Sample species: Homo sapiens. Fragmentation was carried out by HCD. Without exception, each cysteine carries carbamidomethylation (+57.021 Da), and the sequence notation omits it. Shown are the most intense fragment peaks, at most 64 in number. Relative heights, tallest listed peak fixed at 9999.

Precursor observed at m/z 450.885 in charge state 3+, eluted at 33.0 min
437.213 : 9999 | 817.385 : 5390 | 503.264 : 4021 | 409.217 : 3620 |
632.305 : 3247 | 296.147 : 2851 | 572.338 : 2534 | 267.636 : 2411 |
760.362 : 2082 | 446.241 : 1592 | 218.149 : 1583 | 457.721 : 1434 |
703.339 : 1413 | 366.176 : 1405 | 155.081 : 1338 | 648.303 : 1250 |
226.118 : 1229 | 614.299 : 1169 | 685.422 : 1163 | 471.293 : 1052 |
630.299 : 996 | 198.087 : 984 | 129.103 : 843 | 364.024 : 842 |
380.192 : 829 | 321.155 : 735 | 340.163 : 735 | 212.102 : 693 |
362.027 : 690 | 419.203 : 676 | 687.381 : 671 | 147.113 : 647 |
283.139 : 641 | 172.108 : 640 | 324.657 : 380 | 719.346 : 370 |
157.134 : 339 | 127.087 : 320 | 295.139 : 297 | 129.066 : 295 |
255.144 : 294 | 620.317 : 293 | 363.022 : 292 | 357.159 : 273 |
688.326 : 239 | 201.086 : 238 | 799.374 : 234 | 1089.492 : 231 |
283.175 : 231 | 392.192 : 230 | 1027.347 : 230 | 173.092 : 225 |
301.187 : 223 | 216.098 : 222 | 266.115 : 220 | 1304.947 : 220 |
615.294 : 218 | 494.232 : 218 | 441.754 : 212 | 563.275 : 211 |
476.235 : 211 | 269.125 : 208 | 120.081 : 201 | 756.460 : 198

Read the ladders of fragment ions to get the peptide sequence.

Taking the precursor at m/z 450.885 with its charge of 3+, we get a neutral mass of 1349.633 Da.

Start at 19.018 (water plus a proton) and follow the y series from the C-terminus:
y1 147.113: +128.095 = K
y2 218.149: +71.036 = A
y4 446.241: +228.092 = perhaps D + L/I, or E + V, or M + P, or N + N (order unknown)
y5 503.264: +57.023 = G
y6 632.305: +129.041 = E
y7 703.339: +71.034 = A
y8 760.362: +57.023 = G
y9 817.385: +57.023 = G
MH+ minus the last y ion: 533.26 = an unread stretch

The b series goes from the N-terminus, and its starting value is a proton (1.007):
b2 155.081: +154.074 = perhaps G + P (order unknown)
b3 226.118: +71.037 = A
b5 380.192: +154.074 = perhaps G + P (order unknown)
b6 437.213: +57.021 = G
b? 648.303: +211.090 = perhaps N + P (order unknown)
b? 719.346: +71.043 = A

b 437.213 plus y 817.385 differs from the neutral mass plus two protons by 97.05 = P

Partial sequence: [154.074 Da]A[154.074 Da]GPGGAEG[228.092 Da]AK.

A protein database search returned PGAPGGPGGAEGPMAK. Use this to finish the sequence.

154.074 = PG (calculated 154.074)
154.074 = PG (calculated 154.074)
228.092 = PM (calculated 228.093)
The peptide's calculated mass is 1349.640 Da.

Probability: 99%
Annotated peaks: 147.113 is y1; 218.149 is y2; 446.241 is y4; 503.264 is y5; 632.305 is y6; 703.339 is y7; 760.362 is y8; 817.385 is y9; 457.721 is y10^2+; 563.275 is y13^2+; 155.081 is b2; 226.118 is b3; 380.192 is b5; 437.213 is b6; 648.303 is b9; 719.346 is b10; 129.103 is y1-H2O; 614.299 is y6-H2O; 799.374 is y9-H2O; 419.203 is b6-H2O; 630.299 is b9-H2O; 127.087 is a2; 409.217 is a6; 620.317 is a9; 129.066 is int(GA); 173.092 is int(AE-CO); 201.086 is int(AE); 212.102 is int(PGG); 269.125 is int(GGPG); 283.139 is int(GAPG); 357.159 is int(GPMA); 366.176 is int(PGGPG)